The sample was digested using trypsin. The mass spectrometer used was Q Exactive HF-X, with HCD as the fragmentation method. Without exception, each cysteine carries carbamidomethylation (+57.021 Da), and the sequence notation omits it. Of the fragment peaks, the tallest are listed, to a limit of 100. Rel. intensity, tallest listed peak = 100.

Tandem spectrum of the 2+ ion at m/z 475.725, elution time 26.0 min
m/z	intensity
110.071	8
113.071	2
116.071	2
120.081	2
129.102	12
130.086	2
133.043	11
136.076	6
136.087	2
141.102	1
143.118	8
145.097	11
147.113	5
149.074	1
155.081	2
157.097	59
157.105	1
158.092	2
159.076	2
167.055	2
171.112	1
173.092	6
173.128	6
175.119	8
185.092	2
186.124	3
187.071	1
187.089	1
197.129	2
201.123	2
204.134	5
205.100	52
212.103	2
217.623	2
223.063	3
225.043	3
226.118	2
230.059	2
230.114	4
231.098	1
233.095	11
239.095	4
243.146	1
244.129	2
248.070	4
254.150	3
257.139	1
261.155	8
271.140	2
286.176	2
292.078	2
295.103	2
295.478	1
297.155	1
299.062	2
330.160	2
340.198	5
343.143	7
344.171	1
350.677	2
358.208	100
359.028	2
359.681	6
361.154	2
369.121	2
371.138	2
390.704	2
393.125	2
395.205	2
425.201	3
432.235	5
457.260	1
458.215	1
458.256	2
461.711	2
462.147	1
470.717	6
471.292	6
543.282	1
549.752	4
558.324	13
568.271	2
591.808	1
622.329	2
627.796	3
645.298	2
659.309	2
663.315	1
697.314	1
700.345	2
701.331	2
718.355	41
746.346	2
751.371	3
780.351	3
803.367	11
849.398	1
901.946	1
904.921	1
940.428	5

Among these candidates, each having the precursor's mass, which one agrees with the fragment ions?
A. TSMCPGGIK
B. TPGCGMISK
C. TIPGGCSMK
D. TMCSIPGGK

(D)
Matched b and y ions stand at 4 for A, 3 for B, 3 for C and 12 for D.

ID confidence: 99%
Peak identities: 147.113: y1 | 204.134: y2 | 261.155: y3 | 358.208: y4 | 471.292: y5 | 558.324: y6 | 718.355: y7 | 359.681: y7^2+ | 849.398: y8 | 425.201: y8^2+ | 233.095: b2 | 393.125: b3 | 129.102: y1-18 | 130.086: y1-17 | 186.124: y2-18 | 243.146: y3-18 | 244.129: y3-17 | 340.198: y4-18 | 700.345: y7-18 | 701.331: y7-17 | 350.677: y7-18^2+ | 462.147: b4-18 | 205.100: a2 | 155.081: int. PG | 173.128: int. SI-28 | 201.123: int. SI | 212.103: int. PGG | 230.059: int. CS-18 | 248.070: int. CS | 292.078: int. MC | 343.143: int. CSI-18 | 361.154: int. CSI | 133.043: imm C(cam)
Likely co-fragmented peptide: TAGVSAHGTSYGYR, charge 3, m/z 476.23; its peaks: 173.092: b2 | 175.119: y1 | 230.114: b3 | 395.205: y3 | 645.298: y5 | 746.346: y6 | 803.367: y7 | 940.428: y8